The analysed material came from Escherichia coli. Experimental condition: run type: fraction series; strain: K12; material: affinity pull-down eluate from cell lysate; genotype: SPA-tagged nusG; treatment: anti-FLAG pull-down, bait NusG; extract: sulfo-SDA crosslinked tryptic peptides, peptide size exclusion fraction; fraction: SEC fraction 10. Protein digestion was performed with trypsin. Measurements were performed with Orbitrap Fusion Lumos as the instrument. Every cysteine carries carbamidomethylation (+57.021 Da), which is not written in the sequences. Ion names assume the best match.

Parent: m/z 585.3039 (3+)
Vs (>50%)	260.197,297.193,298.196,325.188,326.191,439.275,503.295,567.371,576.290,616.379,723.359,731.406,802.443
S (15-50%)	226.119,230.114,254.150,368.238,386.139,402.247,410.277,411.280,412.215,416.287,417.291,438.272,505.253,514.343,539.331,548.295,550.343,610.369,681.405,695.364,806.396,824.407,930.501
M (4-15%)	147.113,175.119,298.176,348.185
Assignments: [(175.119, "y1 +R"), (402.247, "y3 +NL"), (503.295, "y4 +T"), (616.379, "y5 +L"), (731.406, "y6 +D"), (802.443, "y7 +A"), (930.501, "y8 +Q"), (505.253, "b4"), (576.290, "b5 +A"), (723.359, "b6 +F"), (824.407, "b7 +T"), (806.396, "b7-H2O"), (548.295, "a5"), (695.364, "a6")]
Best hit: GRYQAFTQADLTNLR
Probability: 99%
Formula: C76H120N24O24; Error: -0.5 ppm; Cleavages seen: 10 of 14; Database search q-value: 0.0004; Species: Escherichia coli; Stretches of unproven order: G1-Q4, N13-L14